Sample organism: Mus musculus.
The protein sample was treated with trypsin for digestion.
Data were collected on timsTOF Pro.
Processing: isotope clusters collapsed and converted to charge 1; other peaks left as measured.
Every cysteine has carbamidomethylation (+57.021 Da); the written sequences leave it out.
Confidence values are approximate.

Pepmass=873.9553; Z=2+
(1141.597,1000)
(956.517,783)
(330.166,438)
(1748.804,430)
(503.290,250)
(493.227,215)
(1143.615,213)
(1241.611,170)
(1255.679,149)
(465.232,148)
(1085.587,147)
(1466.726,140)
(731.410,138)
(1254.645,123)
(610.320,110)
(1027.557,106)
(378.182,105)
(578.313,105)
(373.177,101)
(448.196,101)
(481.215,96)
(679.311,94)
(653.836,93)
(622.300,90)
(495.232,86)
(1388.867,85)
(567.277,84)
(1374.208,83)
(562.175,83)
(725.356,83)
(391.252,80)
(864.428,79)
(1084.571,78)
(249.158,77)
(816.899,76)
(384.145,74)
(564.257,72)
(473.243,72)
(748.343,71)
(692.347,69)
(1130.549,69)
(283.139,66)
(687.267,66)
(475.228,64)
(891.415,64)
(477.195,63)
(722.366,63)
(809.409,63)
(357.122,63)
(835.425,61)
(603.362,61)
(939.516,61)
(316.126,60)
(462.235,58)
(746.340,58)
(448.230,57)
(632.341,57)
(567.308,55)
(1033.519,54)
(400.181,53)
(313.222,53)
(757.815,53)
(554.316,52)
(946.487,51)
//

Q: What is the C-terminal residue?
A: Arginine (R)

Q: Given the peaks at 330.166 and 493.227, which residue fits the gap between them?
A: Measured gap 163.061 versus residue mass 163.063: a match to tyrosine (Y).

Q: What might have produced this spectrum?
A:
1) TDIYIGGAPQEVLQSR 99%

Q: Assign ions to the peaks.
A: {"283.14": "int. GGAP", "330.17": "b3", "373.18": "y3-NH3", "465.23": "a4", "475.23": "b4-H2O", "493.23": "b4", "503.29": "y4", "731.41": "y6", "956.52": "y8", "1027.56": "y9", "1084.57": "y10", "1141.60": "y11"}

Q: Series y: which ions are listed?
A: y4, y6, y8, y9, y10 and y11.

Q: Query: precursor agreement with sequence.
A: Since the calculated m/z is 873.9547, the error works out to +0.7 ppm.